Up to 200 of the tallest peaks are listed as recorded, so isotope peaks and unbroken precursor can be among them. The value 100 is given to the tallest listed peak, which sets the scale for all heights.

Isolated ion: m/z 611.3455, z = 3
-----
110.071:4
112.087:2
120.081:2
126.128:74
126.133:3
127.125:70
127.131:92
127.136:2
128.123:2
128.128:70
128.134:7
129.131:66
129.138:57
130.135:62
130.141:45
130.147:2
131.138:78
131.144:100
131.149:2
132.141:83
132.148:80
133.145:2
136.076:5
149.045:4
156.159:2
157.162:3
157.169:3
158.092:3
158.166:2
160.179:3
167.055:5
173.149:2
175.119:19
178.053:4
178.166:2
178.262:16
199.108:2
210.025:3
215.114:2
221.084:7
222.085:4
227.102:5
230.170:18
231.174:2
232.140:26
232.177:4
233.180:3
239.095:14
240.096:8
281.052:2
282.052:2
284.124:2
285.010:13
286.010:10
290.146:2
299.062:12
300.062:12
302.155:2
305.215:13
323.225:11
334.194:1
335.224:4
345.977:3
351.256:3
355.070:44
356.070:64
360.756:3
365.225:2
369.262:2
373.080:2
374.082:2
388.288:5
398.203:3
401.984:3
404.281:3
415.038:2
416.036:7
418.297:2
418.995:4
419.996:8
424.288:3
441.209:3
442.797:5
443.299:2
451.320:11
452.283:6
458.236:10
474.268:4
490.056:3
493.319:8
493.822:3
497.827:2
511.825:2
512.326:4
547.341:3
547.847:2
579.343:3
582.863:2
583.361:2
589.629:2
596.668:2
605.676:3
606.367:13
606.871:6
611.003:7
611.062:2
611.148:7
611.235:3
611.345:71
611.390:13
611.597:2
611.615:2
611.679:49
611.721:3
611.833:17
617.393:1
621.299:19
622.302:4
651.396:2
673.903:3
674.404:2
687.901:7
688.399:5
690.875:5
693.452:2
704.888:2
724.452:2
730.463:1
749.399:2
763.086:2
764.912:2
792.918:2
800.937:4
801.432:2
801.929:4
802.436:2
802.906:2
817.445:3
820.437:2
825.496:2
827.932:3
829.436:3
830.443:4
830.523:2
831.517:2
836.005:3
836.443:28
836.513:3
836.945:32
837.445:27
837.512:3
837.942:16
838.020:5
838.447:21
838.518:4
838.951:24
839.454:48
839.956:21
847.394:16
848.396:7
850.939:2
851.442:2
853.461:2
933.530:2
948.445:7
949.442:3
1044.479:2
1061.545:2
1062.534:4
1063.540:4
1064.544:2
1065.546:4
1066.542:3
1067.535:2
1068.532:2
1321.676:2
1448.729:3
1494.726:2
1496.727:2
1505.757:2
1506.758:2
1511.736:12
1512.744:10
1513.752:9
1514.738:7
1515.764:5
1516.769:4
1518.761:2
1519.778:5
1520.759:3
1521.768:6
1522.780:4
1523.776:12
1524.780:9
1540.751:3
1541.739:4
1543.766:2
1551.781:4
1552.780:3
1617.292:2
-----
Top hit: [+304.2071]-FK[+304.2071]TPEYPEGR - near certain, 99%
Error: +1.2 ppm
Intensity explained: 55%
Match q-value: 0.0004
Taxon: Mus musculus
Marked peaks: 175.119 y1 +R | 232.140 y2 +G | 458.236 y4 +PE | 621.299 y5 +Y | 847.394 y7 +PE | 948.445 y8 +T | 690.875 y9(2+) +K[+304.2071] | 452.283 b1 +[+304.2071]-F | 442.797 b2(2+) +K[+304.2071] | 493.319 b3(2+) +T | 606.367 b5(2+) +PE | 687.901 b6(2+) +Y | 158.092 y1-NH3 | 215.114 y2-NH3 | 441.209 y4-NH3 | 424.288 a1 | 611.345 parent(3+) | 284.124 internal PEG | 112.087 Imm-R-NH3 | 120.081 Imm-F | 136.076 Imm-Y | 305.215 whole tag | 126.128 tag reporter | 126.133 tag reporter | 127.125 tag reporter | 127.131 tag reporter | 127.136 tag reporter | 128.123 tag reporter | 128.128 tag reporter | 128.134 tag reporter | 129.131 tag reporter | 129.138 tag reporter | 130.135 tag reporter | 130.141 tag reporter | 130.147 tag reporter | 131.138 tag reporter | 131.144 tag reporter | 131.149 tag reporter | 132.141 tag reporter | 132.148 tag reporter | 133.145 tag reporter | 443.299 b2(2+)+i | 493.822 b3(2+)+i | 606.871 b5(2+)+i | 622.302 y5+i | 688.399 b6(2+)+i | 848.396 y7+i | 949.442 y8+i

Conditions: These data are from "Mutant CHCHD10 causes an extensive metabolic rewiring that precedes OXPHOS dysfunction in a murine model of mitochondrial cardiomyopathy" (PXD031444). Organism: Mus musculus. Sample details: material: heart. The protease here was trypsin. Recorded with HCD fragmentation (instrument: Orbitrap Fusion Lumos).